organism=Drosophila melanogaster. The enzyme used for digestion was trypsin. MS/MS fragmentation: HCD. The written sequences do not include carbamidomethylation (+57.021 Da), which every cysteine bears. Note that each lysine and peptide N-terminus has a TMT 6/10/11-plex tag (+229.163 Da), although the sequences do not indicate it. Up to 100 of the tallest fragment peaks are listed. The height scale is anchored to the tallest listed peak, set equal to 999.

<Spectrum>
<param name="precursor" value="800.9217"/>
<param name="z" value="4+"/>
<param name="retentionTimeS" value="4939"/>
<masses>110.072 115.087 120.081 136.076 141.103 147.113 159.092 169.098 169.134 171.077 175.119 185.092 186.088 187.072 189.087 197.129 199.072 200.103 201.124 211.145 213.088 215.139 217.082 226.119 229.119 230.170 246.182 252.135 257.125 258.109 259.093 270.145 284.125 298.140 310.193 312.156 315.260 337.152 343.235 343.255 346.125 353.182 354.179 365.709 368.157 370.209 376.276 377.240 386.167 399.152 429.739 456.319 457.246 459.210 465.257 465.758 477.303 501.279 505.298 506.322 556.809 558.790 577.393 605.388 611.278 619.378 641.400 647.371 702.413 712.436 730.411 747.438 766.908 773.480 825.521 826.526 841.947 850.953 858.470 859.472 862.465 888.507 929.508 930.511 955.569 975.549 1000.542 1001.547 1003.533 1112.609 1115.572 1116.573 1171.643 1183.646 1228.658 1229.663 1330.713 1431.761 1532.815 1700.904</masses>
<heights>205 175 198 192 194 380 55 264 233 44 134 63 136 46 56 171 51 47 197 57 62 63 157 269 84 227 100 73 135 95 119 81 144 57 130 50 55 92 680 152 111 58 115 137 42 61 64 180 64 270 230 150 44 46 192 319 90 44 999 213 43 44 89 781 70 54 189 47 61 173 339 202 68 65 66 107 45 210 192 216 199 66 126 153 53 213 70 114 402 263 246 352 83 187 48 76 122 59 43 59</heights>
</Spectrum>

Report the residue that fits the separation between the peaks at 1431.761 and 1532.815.
The gap is 101.054, which matches threonine (T), residue mass 101.048.

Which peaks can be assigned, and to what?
[(175.12, "y1 +R"), (747.44, "y7"), (862.47, "y8 +D"), (975.55, "y9 +L"), (1112.61, "y10 +H"), (556.81, "y10(2+)"), (1183.65, "y11 +A"), (1330.71, "y12 +F"), (1431.76, "y13 +T"), (1532.82, "y14 +T"), (766.91, "y14(2+)"), (1700.90, "y16 +PA"), (850.95, "y16(2+)"), (343.26, "b1 +I"), (506.32, "b2 +Y"), (605.39, "b3 +V"), (773.48, "b5 +PA"), (888.51, "b6 +D"), (1003.53, "b7 +D"), (730.41, "y7-NH3"), (365.71, "y7-NH3(2+)"), (841.95, "y16-H2O(2+)"), (315.26, "a1"), (577.39, "a3"), (252.14, "internal-PAT-H2O"), (270.15, "internal-PAT"), (284.13, "internal-PAD"), (399.15, "internal-PADD"), (110.07, "Imm-H"), (120.08, "Imm-F"), (136.08, "Imm-Y"), (230.17, "whole tag")]

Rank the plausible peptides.
IYVPADDLTDPAPATTFAHLDATTVLSR 99%

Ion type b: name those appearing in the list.
b1, b2, b3, b5, b6 and b7.

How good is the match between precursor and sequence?
The calculated m/z comes out at 800.9224, for an error of -0.8 ppm.

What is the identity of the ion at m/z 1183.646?
The ion y11 gives the peak at m/z 1183.646; it corresponds to the last 11 residues (AHLDATTVLSR), charge 1+.

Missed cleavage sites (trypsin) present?
Zero missed sites.